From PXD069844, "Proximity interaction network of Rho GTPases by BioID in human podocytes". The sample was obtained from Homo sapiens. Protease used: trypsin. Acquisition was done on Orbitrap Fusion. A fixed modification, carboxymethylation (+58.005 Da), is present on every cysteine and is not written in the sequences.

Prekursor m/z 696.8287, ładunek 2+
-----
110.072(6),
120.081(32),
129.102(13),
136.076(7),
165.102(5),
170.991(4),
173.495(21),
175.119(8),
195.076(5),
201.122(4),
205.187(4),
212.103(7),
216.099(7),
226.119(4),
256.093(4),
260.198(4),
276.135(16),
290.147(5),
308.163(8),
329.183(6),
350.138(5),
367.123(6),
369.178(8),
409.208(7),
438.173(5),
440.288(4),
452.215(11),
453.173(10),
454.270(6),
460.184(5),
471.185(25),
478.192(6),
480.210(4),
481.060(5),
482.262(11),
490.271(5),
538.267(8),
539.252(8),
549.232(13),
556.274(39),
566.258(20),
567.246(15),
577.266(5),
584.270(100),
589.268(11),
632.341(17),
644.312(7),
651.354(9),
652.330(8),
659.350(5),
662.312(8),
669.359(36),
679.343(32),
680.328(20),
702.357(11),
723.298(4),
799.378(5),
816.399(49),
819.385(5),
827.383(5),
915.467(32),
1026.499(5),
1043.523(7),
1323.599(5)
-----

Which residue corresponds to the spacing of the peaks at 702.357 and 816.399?
The match is asparagine (N): gap 114.042, residue mass 114.043.

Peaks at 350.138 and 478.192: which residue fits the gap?
Subtraction gives 128.054, which matches the residue mass of glutamine (Q) (128.059).

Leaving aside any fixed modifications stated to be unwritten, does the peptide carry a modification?
Yes, the peptide is modified: formylation on S11.

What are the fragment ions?
175.119: y1 +R, 290.147: y2 +S(+27.99), 589.268: y5 +NNA, 702.357: y6 +L, 816.399: y7 +N, 915.467: y8 +V, 1043.523: y9 +Q, 350.138: b3 +SDF, 478.192: b4 +Q, 577.266: b5 +V, 799.378: y7-NH3, 1026.499: y9-NH3, 644.312: y11-H2O++, 460.184: b4-H2O, 120.081: Imm-F

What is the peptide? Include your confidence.
- SDFQVNLNNAS(+27.99)R (confidence 90%)

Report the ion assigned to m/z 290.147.
Ion y2 is the peak at m/z 290.147: the last 2 residues (SR), charge 1+.

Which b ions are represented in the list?
b3, b4 and b5.